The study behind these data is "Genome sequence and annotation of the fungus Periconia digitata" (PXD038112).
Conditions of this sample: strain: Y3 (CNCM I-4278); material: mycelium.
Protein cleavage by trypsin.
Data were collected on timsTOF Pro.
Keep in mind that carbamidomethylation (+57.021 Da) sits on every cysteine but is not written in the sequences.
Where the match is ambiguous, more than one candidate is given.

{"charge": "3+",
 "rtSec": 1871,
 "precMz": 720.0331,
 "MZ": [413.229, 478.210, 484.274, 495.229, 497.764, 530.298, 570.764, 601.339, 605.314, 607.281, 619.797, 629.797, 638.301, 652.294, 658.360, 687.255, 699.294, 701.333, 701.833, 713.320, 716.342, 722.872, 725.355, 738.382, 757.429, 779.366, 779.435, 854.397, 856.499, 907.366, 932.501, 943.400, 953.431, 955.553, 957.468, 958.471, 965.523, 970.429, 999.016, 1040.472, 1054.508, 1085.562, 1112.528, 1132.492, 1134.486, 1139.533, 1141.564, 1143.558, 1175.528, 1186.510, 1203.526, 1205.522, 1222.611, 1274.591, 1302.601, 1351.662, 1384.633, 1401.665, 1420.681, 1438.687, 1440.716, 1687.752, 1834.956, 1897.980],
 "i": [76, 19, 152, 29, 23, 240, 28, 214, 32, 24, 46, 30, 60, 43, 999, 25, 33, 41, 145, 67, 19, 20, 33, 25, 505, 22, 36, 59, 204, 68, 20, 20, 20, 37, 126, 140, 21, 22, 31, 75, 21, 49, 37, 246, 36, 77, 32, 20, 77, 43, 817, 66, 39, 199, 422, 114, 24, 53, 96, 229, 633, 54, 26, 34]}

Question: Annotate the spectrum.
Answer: 530.30 y6, 601.34 y7 +A, 658.36 y8 +G, 757.43 y9 +V, 856.50 y10 +V, 955.55 y11 +V, 1897.98 y19, 725.36 b6, 854.40 b7 +E, 1132.49 b9 +YD, 1203.53 b10 +A, 1302.60 b11 +V, 1401.67 b12 +V, 701.33 b12^2+, 1175.53 a10, 1274.59 a11

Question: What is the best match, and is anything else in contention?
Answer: YPVIDHEYDAVVVGAGGAGLR [very strong]